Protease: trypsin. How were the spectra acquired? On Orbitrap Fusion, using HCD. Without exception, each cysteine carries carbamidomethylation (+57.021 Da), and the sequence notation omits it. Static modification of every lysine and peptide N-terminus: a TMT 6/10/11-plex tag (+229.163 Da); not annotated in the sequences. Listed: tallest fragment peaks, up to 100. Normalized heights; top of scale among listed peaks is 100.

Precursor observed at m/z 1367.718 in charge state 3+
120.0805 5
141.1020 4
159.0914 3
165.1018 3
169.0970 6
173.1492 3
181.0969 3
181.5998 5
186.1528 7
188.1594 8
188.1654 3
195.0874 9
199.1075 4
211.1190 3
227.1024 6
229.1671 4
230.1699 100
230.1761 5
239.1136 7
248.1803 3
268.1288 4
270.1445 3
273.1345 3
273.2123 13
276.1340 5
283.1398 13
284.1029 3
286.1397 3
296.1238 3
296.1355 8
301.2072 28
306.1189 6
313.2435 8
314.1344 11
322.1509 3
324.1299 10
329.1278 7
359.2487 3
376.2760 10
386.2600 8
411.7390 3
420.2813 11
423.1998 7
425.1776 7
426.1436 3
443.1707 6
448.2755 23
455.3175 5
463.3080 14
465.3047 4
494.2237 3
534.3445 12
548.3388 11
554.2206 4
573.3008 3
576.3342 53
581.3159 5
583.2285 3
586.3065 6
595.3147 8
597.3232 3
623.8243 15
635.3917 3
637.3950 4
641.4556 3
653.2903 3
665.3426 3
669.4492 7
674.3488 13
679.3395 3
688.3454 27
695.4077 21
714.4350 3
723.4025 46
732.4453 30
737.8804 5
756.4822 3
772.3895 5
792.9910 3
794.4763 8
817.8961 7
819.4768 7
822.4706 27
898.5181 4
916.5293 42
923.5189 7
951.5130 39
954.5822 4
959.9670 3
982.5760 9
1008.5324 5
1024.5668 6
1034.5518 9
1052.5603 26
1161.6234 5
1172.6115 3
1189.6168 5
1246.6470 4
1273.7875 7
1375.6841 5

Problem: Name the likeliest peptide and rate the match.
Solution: AFQFVETHGEVCPANWTPESPTIKPSPTASK
Confidence in the match: 99%
Other contenders: nothing close

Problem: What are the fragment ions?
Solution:
- y1, 376.2760
- y2, 463.3080
- y3, 534.3445
- y4, 635.3917
- y5, 732.4453
- y6, 819.4768
- y7, 916.5293
- y8, 1273.7875
- y8²⁺, 637.3950
- y11²⁺, 792.9910
- b1, 301.2072
- b2, 448.2755
- b3, 576.3342
- b4, 723.4025
- b5, 822.4706
- b6, 951.5130
- b7, 1052.5603
- b8, 1189.6168
- b8²⁺, 595.3147
- b9, 1246.6470
- b9²⁺, 623.8243
- b10, 1375.6841
- b10²⁺, 688.3454
- b11²⁺, 737.8804
- b12²⁺, 817.8961
- y1-NH3, 359.2487
- y5-H2O, 714.4350
- y7-H2O, 898.5181
- b7-H2O, 1034.5518
- b8-H2O²⁺, 586.3065
- b10-H2O²⁺, 679.3395
- a1, 273.2123
- a2, 420.2813
- a3, 548.3388
- a4, 695.4077
- a5, 794.4763
- a6, 923.5189
- a7, 1024.5668
- a8, 1161.6234
- PA-CO internal, 141.1020
- PA internal, 169.0970
- TP-H2O internal, 181.0969
- HG internal, 195.0874
- TP internal, 199.1075
- TH-CO internal, 211.1190
- PE internal, 227.1024
- TH internal, 239.1136
- GEV-H2O internal, 268.1288
- PTA internal, 270.1445
- FQ internal, 276.1340
- PAN internal, 283.1398
- GEV internal, 286.1397
- PES-H2O internal, 296.1238
- THG internal, 296.1355
- HGE-H2O internal, 306.1189
- PES internal, 314.1344
- HGE internal, 324.1299
- CPA internal, 329.1278
- FQF internal, 423.1998
- ETHG internal, 425.1776
- CPAN internal, 443.1707
- KP internal, 455.3175
- PTIK internal, 669.4492
- Imm-F, 120.0805
- Imm-W, 159.0914
- tag ion, 230.1699

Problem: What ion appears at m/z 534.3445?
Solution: mz=534.3445; ion=y3; description=the last 3 residues (ASK), charge 1+